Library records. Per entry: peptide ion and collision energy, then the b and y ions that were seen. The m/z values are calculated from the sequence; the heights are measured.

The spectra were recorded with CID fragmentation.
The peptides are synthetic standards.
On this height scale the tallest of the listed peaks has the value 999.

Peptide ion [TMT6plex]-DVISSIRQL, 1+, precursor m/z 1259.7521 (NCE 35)
{416.262, 20}(y3) {444.266, 20}(b2) {529.346, 20}(y4) {557.350, 40}(b3) {616.378, 10}(y5)
{644.382, 30}(b4) {703.410, 20}(y6) {731.414, 50}(b5) {816.494, 30}(y7) {844.498, 40}(b6)
{915.562, 999}(y8) {1000.599, 110}(b7) {1128.657, 70}(b8)

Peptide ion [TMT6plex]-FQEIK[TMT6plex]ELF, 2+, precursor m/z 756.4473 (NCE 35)
{377.239, 120}(b1) {504.302, 20}(y6++) {505.297, 70}(b2) {552.845, 290}(b5++) {568.332, 30}(y7++)
{617.366, 999}(b6++) {634.340, 260}(b3) {673.908, 749}(b7++) {747.424, 350}(b4) {765.471, 100}(y4)
{878.555, 190}(y5) {1007.597, 100}(y6) {1135.656, 130}(y7)

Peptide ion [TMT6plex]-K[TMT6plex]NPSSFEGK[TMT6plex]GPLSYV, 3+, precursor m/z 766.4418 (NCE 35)
{281.150, 19}(y2) {294.218, 38}(b1++) {351.239, 154}(b2++) {399.766, 96}(b3++) {443.282, 250}(b4++)
{481.266, 19}(y4) {486.798, 346}(b5++) {525.313, 19}(y8++) {560.332, 250}(b6++) {578.318, 500}(y5)
{587.428, 192}(b1) {589.835, 96}(y9++) {624.853, 730}(b7++) {635.340, 999}(y6) {653.364, 154}(b8++)
{663.369, 442}(y10++) {701.471, 423}(b2) {706.885, 173}(y11++) {750.401, 231}(y12++) {798.524, 77}(b3)
{798.927, 38}(y13++) {831.993, 346}(b9++) {855.949, 38}(y14++) {860.503, 365}(b10++) {885.556, 115}(b4)
{909.030, 77}(b11++) {965.572, 250}(b12++) {972.588, 96}(b5) {992.598, 77}(y7) {1009.088, 231}(b13++)
{1049.619, 384}(y8) {1090.620, 77}(b14++) {1119.656, 38}(b6) {1178.662, 134}(y9) {1248.699, 77}(b7)
{1325.730, 77}(y10) {1412.762, 58}(y11) {1596.847, 38}(y13)

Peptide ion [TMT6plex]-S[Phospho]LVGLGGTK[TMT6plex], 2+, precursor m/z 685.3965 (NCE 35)
{376.276, 160}(y1) {397.169, 210}(b1) {477.323, 100}(y2) {510.253, 30}(b2) {534.345, 200}(y3)
{591.366, 749}(y4) {609.321, 569}(b3) {666.343, 100}(b4) {704.450, 210}(y5) {761.472, 999}(y6)
{779.427, 290}(b5) {836.448, 110}(b6) {860.540, 400}(y7) {893.469, 40}(b7) {973.624, 400}(y8)
{994.517, 20}(b8)

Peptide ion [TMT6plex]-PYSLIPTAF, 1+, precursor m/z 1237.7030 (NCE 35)
{490.286, 40}(b2) {577.318, 130}(b3) {690.402, 370}(b4) {803.486, 999}(b5) {900.539, 10}(b6)
{1001.587, 60}(b7) {1072.624, 210}(b8)

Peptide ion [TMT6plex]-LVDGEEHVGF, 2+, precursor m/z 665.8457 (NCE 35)
{322.176, 10}(y3) {343.254, 20}(b1) {442.323, 30}(b2) {459.235, 30}(y4) {505.261, 999}(b7++)
{554.795, 410}(b8++) {557.350, 150}(b3) {583.306, 330}(b9++) {588.278, 30}(y5) {743.414, 100}(b5)
{774.342, 60}(y7) {872.456, 230}(b6) {889.369, 20}(y8) {1009.515, 80}(b7)

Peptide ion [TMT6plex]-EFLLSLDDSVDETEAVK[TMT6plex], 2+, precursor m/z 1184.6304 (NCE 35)
{359.213, 140}(b1) {376.276, 310}(y1) {475.344, 170}(y2) {506.281, 470}(b2) {546.381, 300}(y3)
{619.365, 619}(b3) {675.424, 100}(y4) {718.851, 30}(y11++) {732.449, 500}(b4) {775.393, 30}(y12++)
{776.472, 230}(y5) {818.909, 50}(y13++) {819.481, 470}(b5) {875.451, 30}(y14++) {905.514, 649}(y6)
{931.993, 30}(y15++) {932.565, 340}(b6) {1005.528, 10}(y16++) {1020.541, 260}(y7) {1047.592, 889}(b7)
{1119.609, 120}(y8) {1162.619, 999}(b8) {1206.641, 809}(y9) {1249.651, 80}(b9) {1321.668, 779}(y10)
{1348.720, 130}(b10) {1436.695, 400}(y11) {1463.747, 539}(b11) {1549.779, 360}(y12) {1592.789, 100}(b12)
{1636.812, 420}(y13) {1693.837, 60}(b13) {1749.896, 290}(y14) {1822.880, 140}(b14) {1862.980, 80}(y15)
{1893.917, 120}(b15) {1992.985, 130}(b16)

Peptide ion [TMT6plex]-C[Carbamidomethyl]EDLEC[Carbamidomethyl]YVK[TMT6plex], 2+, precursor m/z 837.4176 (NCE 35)
{376.276, 290}(y1) {390.201, 100}(b1) {475.344, 120}(y2) {519.243, 120}(b2) {520.786, 10}(y6++)
{634.270, 999}(b3) {638.407, 130}(y3) {747.354, 130}(b4) {798.438, 310}(y4) {876.397, 270}(b5)
{927.481, 150}(y5) {1036.428, 120}(b6) {1040.565, 709}(y6) {1155.592, 140}(y7) {1199.491, 150}(b7)
{1284.634, 130}(y8) {1298.559, 330}(b8)

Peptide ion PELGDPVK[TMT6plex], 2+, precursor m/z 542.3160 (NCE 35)
{227.103, 100}(b2) {340.187, 60}(b3) {376.276, 110}(y1) {397.208, 20}(b4) {429.268, 30}(y6++)
{475.344, 20}(y2) {493.790, 30}(y7++) {512.235, 729}(b5) {572.397, 999}(y3) {687.424, 50}(y4)
{708.356, 40}(b7) {744.445, 120}(y5) {857.529, 130}(y6)